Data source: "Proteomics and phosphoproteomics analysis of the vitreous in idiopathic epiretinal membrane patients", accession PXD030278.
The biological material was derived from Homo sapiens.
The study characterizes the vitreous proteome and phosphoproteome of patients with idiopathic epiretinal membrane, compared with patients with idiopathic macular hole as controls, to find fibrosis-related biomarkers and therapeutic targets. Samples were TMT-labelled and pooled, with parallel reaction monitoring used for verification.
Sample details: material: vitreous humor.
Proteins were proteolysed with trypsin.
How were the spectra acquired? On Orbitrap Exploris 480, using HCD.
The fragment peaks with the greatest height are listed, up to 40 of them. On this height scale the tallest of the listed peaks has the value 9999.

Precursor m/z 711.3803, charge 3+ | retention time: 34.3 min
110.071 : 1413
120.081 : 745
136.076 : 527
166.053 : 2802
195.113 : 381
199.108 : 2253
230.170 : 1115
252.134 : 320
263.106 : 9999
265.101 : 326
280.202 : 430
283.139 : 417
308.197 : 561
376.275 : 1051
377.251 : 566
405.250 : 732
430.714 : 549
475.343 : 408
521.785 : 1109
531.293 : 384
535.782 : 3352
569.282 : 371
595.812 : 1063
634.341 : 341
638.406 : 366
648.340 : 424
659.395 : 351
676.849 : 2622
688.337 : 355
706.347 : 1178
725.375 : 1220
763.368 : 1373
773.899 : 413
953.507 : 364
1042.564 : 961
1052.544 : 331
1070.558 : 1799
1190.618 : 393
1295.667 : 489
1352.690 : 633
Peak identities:
- y1, 166.053
- y2, 263.106
- b3, 569.282
- b4, 706.347
- b5, 763.368
- b6 2+, 430.714
- b8, 1070.558
- b8 2+, 535.782
- b10, 1295.667
- b10 2+, 648.340
- b11, 1352.690
- b11 2+, 676.849
- b12 2+, 725.375
- b13 2+, 773.899
- y2-CH4SO, 199.108
- b4-H2O, 688.337
- b8-H2O, 1052.544
- a8, 1042.564
- PP internal, 195.113
- GPP internal, 252.134
- PQG internal, 283.139
- PPL internal, 308.197
- PPLP internal, 405.250
- imm H, 110.071
- tag ion, 230.170
Leading candidate: [+229.1629]-DHSHGPPLPQGPPPLLPM[+15.9949]
Match confidence: 0.98
PTMs: a TMT 6/10/11-plex tag on the N-terminus and oxidation on M18
Formula: C94[13C]4H151N24[15N]O26S
Mass error: +4.8 ppm
Intensity explained: 81%
Cleavages seen: 11 of 17
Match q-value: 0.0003
Protein match: Histidine-rich glycoprotein (HRG, P04196)
Protein positions: 305-322
Organism: Homo sapiens